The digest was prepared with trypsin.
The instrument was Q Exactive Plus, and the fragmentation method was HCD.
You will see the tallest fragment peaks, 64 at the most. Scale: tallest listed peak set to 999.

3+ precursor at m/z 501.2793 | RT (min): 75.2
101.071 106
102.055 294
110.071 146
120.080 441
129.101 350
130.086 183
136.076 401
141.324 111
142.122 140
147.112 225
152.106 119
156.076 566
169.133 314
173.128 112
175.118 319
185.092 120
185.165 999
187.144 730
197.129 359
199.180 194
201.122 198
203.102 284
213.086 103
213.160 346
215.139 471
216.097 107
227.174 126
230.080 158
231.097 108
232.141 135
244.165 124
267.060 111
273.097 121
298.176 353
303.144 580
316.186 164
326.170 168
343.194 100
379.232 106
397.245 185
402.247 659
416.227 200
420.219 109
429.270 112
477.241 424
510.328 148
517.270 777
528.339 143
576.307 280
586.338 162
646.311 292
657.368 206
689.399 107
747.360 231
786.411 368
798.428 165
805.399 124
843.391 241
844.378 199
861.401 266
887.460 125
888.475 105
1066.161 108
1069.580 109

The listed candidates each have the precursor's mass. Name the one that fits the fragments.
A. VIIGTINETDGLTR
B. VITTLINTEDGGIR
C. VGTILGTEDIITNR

Candidate B.

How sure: 99%
Matched peaks: imm(E) (102.055); y1+ (175.118); a2+ (185.165); b2+ (213.160); ITT-H2O internal (298.176); ITT internal (316.186); b4-H2O+ (397.245); y4+ (402.247); ITTL internal (429.270); b5-H2O+ (510.328); y5+ (517.270); b5+ (528.339); y6+ (646.311); y7+ (747.360); y8-H2O+ (843.391); y8-NH3+ (844.378); y8+ (861.401)